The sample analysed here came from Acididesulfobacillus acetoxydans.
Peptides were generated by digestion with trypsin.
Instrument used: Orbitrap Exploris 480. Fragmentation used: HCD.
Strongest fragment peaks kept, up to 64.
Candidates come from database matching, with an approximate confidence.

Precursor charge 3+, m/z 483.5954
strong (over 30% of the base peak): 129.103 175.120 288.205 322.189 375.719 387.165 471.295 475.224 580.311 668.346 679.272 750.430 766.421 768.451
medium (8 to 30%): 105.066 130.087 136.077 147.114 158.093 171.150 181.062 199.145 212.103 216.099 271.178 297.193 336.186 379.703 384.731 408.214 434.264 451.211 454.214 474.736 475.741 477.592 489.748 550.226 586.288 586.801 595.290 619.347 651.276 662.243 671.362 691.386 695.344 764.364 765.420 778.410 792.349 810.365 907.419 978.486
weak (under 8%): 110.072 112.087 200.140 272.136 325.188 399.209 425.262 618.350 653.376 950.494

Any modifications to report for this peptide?
No, none to report.

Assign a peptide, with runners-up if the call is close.
IYRTHSGYPGGLK
Chance of being right: 0.99
Not ruled out: nothing close

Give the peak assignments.
  110.072 imm H
  112.087 imm R-NH3
  129.103 y1-H2O
  130.087 y1-NH3
  136.077 imm Y
  147.114 y1
  212.103 int(PGG)
  325.188 int(PGGL)
  336.186 b5(2+)
  379.703 b6(2+)
  399.209 b7-H2O(2+)
  408.214 b7(2+)
  471.295 y5
  477.592 prec-H2O(3+)
  489.748 b8(2+)
  586.288 b11-H2O(2+)
  595.290 b11(2+)
  668.346 y12(2+)
  671.362 b5
  691.386 y7
  778.410 y8
  950.494 a8
  978.486 b8
Looks chimeric with: RDDYELR, charge 2, m/z 483.74; its peaks: y1 175.120, b2 272.136, y2 288.205, b3 387.165, b4 550.226, y4 580.311, b5 679.272, y5 695.344, y6 810.365